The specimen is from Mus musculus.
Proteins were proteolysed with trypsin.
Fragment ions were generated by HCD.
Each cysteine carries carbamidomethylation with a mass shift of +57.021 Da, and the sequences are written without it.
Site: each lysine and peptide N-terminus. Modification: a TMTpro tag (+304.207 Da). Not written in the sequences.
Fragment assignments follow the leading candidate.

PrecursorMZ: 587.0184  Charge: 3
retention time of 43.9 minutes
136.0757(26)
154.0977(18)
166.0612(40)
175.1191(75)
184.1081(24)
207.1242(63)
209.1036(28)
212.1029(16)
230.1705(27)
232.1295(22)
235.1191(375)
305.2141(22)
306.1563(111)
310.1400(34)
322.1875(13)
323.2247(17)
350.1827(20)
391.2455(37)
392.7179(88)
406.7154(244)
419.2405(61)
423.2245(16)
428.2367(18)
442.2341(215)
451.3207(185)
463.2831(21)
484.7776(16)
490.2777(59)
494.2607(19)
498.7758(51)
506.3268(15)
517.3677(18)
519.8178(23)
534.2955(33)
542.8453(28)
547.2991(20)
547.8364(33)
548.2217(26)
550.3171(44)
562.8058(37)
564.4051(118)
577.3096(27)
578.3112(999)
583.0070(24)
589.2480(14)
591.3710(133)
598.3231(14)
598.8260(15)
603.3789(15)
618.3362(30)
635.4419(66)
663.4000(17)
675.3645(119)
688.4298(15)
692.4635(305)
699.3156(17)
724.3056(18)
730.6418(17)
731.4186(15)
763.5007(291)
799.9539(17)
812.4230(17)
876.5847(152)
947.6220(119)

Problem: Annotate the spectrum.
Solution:
451.3207	y1
564.4051	y2
635.4419	y3
692.4635	y4
763.5007	y5
876.5847	y6
947.6220	y7
542.8453	y8++
591.3710	y9++
463.2831	b2
578.3112	b3
675.3645	b4
812.4230	b5
406.7154	b5++
442.2341	b6++
498.7758	b7++
534.2955	b8++
562.8058	b9++
598.3231	b10++
550.3171	a3
207.1242	internal PH-CO
209.1036	internal HA
235.1191	internal PH
306.1563	internal PHA
322.1875	internal HAI
419.2405	internal PHAI
490.2777	internal PHAIA
547.2991	internal PHAIAG
305.2141	cleaved tag
598.8260	b10++ isotope

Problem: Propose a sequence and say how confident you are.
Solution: SADPHAIAGALK (confident, 99%)

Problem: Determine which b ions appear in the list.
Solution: b2, b3, b4, b5, b6, b7, b8, b9 and b10.

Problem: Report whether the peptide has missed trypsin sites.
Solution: None were missed.

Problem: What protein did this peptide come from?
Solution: Rho GTPase-activating protein 44 (Arhgap44, Q5SSM3), residues 317 to 328.